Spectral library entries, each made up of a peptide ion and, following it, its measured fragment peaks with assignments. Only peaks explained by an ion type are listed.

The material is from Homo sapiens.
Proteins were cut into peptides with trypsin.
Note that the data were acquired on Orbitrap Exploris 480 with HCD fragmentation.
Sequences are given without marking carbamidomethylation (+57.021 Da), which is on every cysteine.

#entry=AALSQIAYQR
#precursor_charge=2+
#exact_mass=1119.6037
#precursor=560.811
         m/e      Abund %   annotation
     136.076           17   Y immonium
     143.081           32           b2
     157.134           10    int AL-CO
     158.092            4       y1-NH3
     173.127            7    int LS-CO
     175.119           42           y1
     183.112            5   int LS-H2O
     185.128            9       int AL
     201.123           18       int LS
     216.097           16       int SQ
     256.165           20           b3
     286.151            5       y2-NH3
     303.175            8           y2
     311.171            8  int LSQ-H2O
     325.188           10       b4-H2O
     329.181           10      int LSQ
     343.196           14           b4
     400.218            6     int ALSQ
     448.231            6       y3-H2O
     466.239           24           y3
     471.260            4           b5
     537.276           76           y4
     650.362           70           y5
     761.397           11       y6-NH3
     778.420           38           y6
     848.432           12       y7-NH3
     865.450          100           y7
     978.532           21           y8
Estimated probability: 99%

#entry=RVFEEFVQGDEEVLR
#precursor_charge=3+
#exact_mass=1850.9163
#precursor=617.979
         m/e      Abund %   annotation
     120.081           92     b2-NH3++
     158.091            6       y1-NH3
     175.119           63           y1
     201.123           10    int EV-CO
     228.132            7       int VQ
     229.119            8       int EV
     288.202           13           y2
     387.270           12           y3
     516.313           14           y4
     532.284           22           b4
     633.332           11           a5
     645.359           28           y5
     661.328           86           b5
     760.376           13           y6
     780.400           27           a6
     808.398          100           b6
     817.404           86           y7
     879.473           22           a7
     907.459           23           b7
     927.450            8       y8-H2O
     928.440           30       y8-NH3
     945.459           44           y8
Estimated probability: 99%

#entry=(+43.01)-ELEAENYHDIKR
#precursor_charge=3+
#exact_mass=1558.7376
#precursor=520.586
         m/e      Abund %   annotation
     136.075           13   Y immonium
     145.060           50           a1
     173.055          100           b1
     173.091           12    int EA-CO
     175.119           33           y1
     183.076            5   int EA-H2O
     201.086           11       int EA
     215.139           28    int LE-CO
     225.123            5   int LE-H2O
     226.083            3   int EN-H2O
     243.134           20       int LE
     244.093            7       int EN
     258.144            4           a2
     268.128            2       b2-H2O
     286.140           10           b2
     303.214            8           y2
     314.170            3      int LEA
     315.128            7      int AEN
     330.129            2      int EAE
     415.177            3           b3
     416.296           16           y3
     514.304            2       y4-NH3
     531.325           26           y4
     573.285            2         y9++
     651.358            2       y5-NH3
     668.380           34           y5
     831.444           16           y6
     928.452            3       y7-NH3
     945.491           15           y7
    1074.518            7           y8
    1145.569            8           y9
Estimated probability: 90%